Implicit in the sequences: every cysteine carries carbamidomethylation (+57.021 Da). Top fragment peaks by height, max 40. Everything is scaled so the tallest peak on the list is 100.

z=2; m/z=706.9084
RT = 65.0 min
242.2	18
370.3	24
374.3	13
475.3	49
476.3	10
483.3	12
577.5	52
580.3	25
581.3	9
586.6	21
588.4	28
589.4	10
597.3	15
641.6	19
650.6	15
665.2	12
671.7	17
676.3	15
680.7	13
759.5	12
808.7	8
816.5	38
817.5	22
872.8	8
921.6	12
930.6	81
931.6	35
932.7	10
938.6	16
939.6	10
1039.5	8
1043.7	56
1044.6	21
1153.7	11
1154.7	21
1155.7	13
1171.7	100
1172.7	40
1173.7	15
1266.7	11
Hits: {"LQQLNIDITNIK": "confident, 99%"}
Chemical formula: C62H109N17O20; Theoretical neutral mass: 1411.8035 Da; Precursor mass error: -0.9 ppm; Matched intensity: 86%; Cleavages seen: 10 of 11; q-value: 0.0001; Organism: Gallus gallus; Neutral mass: 1411.802 Da; Residues whose order the peaks leave open: I6-D7
Annotated peaks: 242.2 b2+ | 370.3 b3+ | 374.3 y3+ | 475.3 y4+ | 476.3 y4+ isotope | 483.3 b4+ | 577.5 y10-H2O++ | 580.3 b5-NH3+ | 581.3 b5-NH3+ isotope | 586.6 y10++ | 588.4 y5+ | 589.4 y5+ isotope | 597.3 b5+ | 650.6 y11++ | 816.5 y7+ | 817.5 y7+ isotope | 921.6 b8-NH3+ | 930.6 y8+ | 931.6 y8+ isotope | 938.6 b8+ | 939.6 b8+ isotope | 1039.5 b9+ | 1043.7 y9+ | 1044.6 y9+ isotope | 1153.7 b10+ | 1154.7 y10-NH3+ | 1155.7 y10-NH3+ isotope | 1171.7 y10+ | 1172.7 y10+ isotope | 1266.7 b11+

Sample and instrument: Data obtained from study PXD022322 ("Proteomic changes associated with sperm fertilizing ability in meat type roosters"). Sample organism: Gallus gallus. Sperm protein content of fertile (fertility above 70%) and subfertile (below 40%) meat-type roosters was compared by label-free GeLC-MS/MS. The aim was to find proteins linked to sperm fertilizing ability. Sample conditions: material: spermatozoa. The enzyme used for digestion was trypsin. Measured on LTQ Orbitrap Velos. Expect fragment mass errors of up to 0.5 m/z.